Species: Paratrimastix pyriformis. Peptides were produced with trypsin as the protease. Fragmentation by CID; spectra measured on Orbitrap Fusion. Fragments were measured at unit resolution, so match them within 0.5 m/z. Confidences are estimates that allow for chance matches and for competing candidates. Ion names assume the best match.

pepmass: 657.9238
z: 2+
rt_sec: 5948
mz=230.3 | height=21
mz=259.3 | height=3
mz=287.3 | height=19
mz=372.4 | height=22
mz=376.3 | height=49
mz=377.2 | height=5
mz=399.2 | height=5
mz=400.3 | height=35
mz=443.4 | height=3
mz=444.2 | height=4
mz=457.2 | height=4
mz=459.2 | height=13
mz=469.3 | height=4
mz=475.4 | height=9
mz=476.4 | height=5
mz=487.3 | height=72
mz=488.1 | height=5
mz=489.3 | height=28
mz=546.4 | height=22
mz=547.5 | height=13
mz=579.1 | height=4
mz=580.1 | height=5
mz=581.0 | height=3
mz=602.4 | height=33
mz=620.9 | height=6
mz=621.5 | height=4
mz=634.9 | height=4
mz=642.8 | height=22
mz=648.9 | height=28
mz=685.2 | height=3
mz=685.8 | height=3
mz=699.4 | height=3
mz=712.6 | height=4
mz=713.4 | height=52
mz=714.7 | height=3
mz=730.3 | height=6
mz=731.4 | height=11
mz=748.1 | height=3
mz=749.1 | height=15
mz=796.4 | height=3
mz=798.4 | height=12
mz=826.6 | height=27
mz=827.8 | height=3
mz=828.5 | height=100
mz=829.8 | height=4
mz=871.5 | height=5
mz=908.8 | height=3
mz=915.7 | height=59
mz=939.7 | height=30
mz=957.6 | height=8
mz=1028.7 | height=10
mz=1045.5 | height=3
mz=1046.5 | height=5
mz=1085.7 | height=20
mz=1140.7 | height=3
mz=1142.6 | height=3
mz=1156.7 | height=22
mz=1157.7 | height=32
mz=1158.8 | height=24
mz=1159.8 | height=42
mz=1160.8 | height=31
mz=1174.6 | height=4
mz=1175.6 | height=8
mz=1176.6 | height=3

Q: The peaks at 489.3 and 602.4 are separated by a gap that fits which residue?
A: Gap of 113.1 observed, consistent with residue mass 113.1 for leucine or isoleucine (L/I).

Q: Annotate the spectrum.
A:
- y1+, 376.3
- y2+, 489.3
- y3+, 602.4
- y4+, 731.4
- y5+, 828.5
- y6+, 915.7
- y7+, 1028.7
- b1+, 287.3
- b2+, 400.3
- b3+, 487.3
- b5+, 713.4
- b6+, 826.6
- b7+, 939.7
- b3-H2O+, 469.3
- a1+, 259.3
- a2+, 372.4
- a3+, 459.2
- a6+, 798.4
- p-H2O++, 648.9
- y1+ iso1, 377.2
- b3+ iso1, 488.1

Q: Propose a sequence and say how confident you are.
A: (tmt)-GLSPEILK(tmt) (99%)

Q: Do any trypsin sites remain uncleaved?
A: The peptide contains none.

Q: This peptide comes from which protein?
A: Mitogen-activated protein kinase (PAPYR_4431, A0ABQ8UNS7), residues 334 to 341.

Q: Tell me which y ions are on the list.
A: y1, y2, y3, y4, y5, y6 and y7.